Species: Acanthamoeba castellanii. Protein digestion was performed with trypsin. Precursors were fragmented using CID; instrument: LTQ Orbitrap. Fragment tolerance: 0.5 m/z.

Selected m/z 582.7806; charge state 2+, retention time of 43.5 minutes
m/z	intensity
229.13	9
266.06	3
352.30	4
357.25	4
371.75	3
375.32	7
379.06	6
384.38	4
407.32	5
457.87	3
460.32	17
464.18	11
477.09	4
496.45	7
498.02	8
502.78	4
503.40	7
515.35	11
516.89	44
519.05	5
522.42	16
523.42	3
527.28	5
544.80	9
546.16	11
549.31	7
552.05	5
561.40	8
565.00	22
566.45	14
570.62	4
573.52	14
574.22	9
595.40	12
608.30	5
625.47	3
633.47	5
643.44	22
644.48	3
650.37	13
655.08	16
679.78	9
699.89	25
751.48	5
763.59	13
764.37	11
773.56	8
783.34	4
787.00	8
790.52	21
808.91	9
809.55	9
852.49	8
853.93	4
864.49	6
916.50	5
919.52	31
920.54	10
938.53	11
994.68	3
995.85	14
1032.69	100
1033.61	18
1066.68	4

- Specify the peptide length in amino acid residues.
  10 residues.

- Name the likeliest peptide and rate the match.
  QSGEIQFEIN (very strong, 99%)

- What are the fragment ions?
  b9 1032.69, b8 919.52, b6 643.44, b7 790.52, b9 isotope 1033.61, y4 522.42, y6 763.59, y5 650.37, b5 515.35, b8 isotope 920.54, p-18^2 574.22, b7-17 773.56, y3 375.32, y5-17 633.47, b4-18 384.38, y3-18 357.25, b6 isotope 644.48, y4 isotope 523.42, b6-18 625.47

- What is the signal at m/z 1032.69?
  The ion at m/z 1032.69 is b9, corresponding to the first 9 residues (QSGEIQFEI), charge 1+.

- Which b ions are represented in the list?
  b5, b6, b7, b8 and b9.

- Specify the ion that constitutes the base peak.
  m/z 1032.69 is due to b9, that is, the first 9 residues (QSGEIQFEI), charge 1+.

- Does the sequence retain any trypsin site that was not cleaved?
  No site was missed.